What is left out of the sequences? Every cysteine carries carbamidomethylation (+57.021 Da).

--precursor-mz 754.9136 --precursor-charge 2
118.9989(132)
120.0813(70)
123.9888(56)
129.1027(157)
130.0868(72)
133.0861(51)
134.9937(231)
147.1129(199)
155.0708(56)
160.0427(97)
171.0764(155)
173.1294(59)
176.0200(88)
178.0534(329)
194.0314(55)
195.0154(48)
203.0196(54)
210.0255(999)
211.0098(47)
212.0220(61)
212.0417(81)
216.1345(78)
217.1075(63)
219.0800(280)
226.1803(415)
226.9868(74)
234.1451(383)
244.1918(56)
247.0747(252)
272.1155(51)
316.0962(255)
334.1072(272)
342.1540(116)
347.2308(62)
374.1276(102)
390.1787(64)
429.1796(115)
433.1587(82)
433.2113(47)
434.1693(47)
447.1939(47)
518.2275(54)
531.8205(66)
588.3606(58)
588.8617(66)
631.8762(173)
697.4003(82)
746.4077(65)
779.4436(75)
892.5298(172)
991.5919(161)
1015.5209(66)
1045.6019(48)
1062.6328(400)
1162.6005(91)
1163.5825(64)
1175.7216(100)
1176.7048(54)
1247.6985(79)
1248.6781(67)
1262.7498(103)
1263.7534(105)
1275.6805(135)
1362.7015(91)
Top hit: DMSIAVLREFLSK (very high)
Modified residues: none
Theoretical neutral mass: 1507.8069 Da
Error: +3.8 ppm
Explained intensity: 52%
Bonds covered: 11 of 12
Ions assigned:
1062.63 y_9
234.15 y_2
219.08 a_2
334.11 b_3
316.10 b_3-H2O
247.07 b_2
147.11 y_1
631.88 y_11++
892.53 y_7
991.59 y_8
129.10 y_1-H2O
1275.68 b_11
429.18 b_4-H2O
1263.75 y_11 iso1
1262.75 y_11
1175.72 y_10
1162.60 b_10
1362.70 b_12
697.40 y_12++
216.13 y_2-H2O
779.44 y_6
130.09 y_1-NH3
120.08 imm(F)
588.86 y_10++ iso1
1015.52 b_9
531.82 y_9++
746.41 precursor-NH3++
347.23 y_3
588.36 y_10++
518.23 b_5
1045.60 y_9-NH3
447.19 b_4

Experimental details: Digestion: trypsin. Data acquired on Q Exactive.